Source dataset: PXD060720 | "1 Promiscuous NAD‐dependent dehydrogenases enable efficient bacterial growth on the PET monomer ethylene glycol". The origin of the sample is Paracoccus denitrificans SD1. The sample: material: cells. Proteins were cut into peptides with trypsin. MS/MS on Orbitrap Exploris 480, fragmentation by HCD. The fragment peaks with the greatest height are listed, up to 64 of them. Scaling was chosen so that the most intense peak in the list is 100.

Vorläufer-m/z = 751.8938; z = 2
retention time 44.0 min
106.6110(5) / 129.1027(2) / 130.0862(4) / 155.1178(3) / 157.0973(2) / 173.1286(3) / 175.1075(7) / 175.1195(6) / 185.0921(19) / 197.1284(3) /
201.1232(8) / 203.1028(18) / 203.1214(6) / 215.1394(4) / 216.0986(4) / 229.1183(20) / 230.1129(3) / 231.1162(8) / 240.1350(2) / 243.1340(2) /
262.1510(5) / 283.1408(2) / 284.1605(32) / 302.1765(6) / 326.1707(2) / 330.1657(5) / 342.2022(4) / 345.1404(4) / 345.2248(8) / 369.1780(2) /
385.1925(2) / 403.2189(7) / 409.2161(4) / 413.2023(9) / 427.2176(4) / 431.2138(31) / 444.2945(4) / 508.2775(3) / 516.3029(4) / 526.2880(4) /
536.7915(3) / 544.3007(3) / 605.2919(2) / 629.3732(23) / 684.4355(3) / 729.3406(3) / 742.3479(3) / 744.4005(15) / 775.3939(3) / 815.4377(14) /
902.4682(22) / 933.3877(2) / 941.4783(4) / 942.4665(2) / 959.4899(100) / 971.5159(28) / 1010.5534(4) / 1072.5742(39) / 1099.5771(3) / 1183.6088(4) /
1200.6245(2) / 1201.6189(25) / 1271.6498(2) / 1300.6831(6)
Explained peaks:
- 175.1195: y1 +R
- 345.2248: y3 +GL
- 444.2945: y4 +V
- 629.3732: y6 +GQ
- 744.4005: y7 +D
- 815.4377: y8 +A
- 902.4682: y9 +S
- 959.4899: y10 +G
- 1072.5742: y11 +I
- 536.7915: y11^2+
- 1201.6189: y12 +E
- 1300.6831: y13 +V
- 203.1028: b2 +TT
- 431.2138: b4 +VE
- 544.3007: b5 +I
- 941.4783: y10-H2O
- 942.4665: y10-NH3
- 1183.6088: y12-H2O
- 185.0921: b2-H2O
- 284.1605: b3-H2O
- 413.2023: b4-H2O
- 526.2880: b5-H2O
- 175.1075: a2
- 403.2189: a4
- 516.3029: a5
- 129.1027: VG-CO internal
- 157.0973: VG internal
- 173.1286: TV-CO internal
- 201.1232: TV internal
- 215.1394: EI-CO internal
- 216.0986: GSA internal
- 229.1183: VE internal
- 243.1340: EI internal
- 330.1657: TVE internal
- 342.2022: VEI internal
Possible peptides:
1) TTVEIGSADGQVGLR | 99%
Modified residues: none | Elemental formula: C62H107N19O24 | Precursor mass error: -0.4 ppm | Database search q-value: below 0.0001 | From protein: DNA topoisomerase 1 (topA, A1AZS7) | Measured neutral mass: 1501.773 Da | Order not fixed by the main ion series: G10-Q11, G13-L14